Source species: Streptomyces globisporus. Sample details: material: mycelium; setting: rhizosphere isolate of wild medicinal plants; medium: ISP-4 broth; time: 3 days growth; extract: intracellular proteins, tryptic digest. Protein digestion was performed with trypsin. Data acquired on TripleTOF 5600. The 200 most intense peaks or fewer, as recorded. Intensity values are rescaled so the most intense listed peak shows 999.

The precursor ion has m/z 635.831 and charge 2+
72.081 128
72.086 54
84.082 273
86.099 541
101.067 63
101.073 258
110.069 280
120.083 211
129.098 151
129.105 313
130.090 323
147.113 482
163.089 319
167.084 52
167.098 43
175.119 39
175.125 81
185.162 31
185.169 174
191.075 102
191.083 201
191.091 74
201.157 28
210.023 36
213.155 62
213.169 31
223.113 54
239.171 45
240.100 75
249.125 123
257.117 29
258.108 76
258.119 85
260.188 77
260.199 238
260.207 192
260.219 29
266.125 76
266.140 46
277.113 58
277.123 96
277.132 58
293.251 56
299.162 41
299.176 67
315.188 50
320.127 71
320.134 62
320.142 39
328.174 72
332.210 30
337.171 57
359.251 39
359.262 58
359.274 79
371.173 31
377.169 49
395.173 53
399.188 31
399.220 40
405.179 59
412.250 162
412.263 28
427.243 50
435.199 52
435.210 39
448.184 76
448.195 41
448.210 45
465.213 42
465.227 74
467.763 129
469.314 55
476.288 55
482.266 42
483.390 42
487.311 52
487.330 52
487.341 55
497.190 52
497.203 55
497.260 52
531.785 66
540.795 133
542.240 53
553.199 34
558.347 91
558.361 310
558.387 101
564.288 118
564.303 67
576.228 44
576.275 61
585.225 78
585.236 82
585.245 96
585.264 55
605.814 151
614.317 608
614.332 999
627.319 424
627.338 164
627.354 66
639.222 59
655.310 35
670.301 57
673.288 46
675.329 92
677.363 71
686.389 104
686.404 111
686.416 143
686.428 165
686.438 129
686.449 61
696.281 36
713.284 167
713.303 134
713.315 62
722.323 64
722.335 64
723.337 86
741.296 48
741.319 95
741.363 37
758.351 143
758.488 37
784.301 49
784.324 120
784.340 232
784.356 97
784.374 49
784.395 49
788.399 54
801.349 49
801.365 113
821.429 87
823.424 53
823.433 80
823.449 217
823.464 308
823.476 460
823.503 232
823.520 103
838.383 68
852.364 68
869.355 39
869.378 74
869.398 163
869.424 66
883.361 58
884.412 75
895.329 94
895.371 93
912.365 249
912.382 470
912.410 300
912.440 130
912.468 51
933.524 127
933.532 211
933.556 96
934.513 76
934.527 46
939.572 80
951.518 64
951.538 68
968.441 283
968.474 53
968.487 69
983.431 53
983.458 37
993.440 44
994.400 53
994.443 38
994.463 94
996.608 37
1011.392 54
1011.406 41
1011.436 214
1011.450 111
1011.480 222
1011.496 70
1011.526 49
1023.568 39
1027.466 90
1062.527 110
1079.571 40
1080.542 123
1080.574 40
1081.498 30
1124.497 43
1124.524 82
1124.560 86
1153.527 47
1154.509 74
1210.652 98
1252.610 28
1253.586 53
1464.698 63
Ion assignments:
147.113,y1 +K
260.199,y2 +I
359.262,y3 +V
487.330,y4 +Q
558.361,y5 +A
686.416,y6 +Q
823.476,y7 +H
412.250,y7^2+
951.538,y8 +Q
540.795,y9^2+ +E
191.083,b1 +(+43.01)-F
320.127,b2 +E
448.184,b3 +Q
585.245,b4 +H
713.303,b5 +Q
784.340,b6 +A
912.382,b7 +Q
1011.450,b8 +V
1124.560,b9 +I
469.314,y4-H2O
934.513,y8-NH3
467.763,y8-NH3^2+
531.785,y9-H2O^2+
696.281,b5-NH3
895.371,b7-NH3
448.195,b7-NH3^2+
993.440,b8-H2O
163.089,a1
627.319,prec-NH3^2+
72.081,V immonium
84.082,K-NH3 immonium
86.099,L/I immonium
110.069,H immonium
120.083,F immonium
994.443,b8-H2O isotope
Match: (+43.01)-FEQHQAQVIK, probability 0.85; something else, probability 0.15
Modifications: carbamylation on the N-terminus; Chemical formula: C56H87N17O17; Calculated monoisotopic mass: 1269.6466 Da; Share of listed intensity explained: 30%; Bond coverage: 9 of 9; Precursor neutral mass: 1269.647 Da